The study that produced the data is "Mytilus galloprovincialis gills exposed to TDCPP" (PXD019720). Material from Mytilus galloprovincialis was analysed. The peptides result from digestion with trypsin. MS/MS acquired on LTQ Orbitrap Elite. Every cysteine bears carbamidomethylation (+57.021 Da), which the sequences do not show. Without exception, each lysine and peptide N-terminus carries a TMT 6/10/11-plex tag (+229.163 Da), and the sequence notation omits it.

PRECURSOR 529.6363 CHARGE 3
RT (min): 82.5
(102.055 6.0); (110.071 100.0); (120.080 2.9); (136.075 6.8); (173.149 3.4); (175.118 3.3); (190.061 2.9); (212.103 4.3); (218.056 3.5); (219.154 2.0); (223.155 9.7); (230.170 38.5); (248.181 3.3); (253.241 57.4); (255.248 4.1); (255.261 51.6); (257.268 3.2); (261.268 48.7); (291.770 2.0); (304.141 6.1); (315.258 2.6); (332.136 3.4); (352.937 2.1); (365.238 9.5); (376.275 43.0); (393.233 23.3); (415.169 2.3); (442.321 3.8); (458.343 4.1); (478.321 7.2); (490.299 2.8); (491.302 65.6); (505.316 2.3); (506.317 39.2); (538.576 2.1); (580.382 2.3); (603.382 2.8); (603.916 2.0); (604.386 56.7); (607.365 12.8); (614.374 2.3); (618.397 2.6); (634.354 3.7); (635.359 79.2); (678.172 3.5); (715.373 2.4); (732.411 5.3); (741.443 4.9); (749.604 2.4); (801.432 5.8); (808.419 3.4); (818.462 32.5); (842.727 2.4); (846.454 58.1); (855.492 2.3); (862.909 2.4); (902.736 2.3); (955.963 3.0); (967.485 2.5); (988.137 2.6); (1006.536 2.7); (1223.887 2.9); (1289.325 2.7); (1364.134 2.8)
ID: YIEPNHIDK, probability 99%
Modifications: only the fixed ones
Theoretical neutral mass: 1585.8870 Da
Error: +0.1 ppm
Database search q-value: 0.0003
Taxon: Mytilus galloprovincialis
Observed mass: 1585.887 Da
Order not fixed by the main ion series: none
Peak identities: 376.28 -> y1 | 491.30 -> y2 | 604.39 -> y3 | 741.44 -> y4 | 855.49 -> y5 | 393.23 -> b1 | 506.32 -> b2 | 635.36 -> b3 | 732.41 -> b4 | 846.45 -> b5 | 365.24 -> a1 | 478.32 -> a2 | 607.37 -> a3 | 818.46 -> a5 | 212.10 -> internal PN | 102.06 -> imm E | 110.07 -> imm H | 136.08 -> imm Y | 230.17 -> whole tag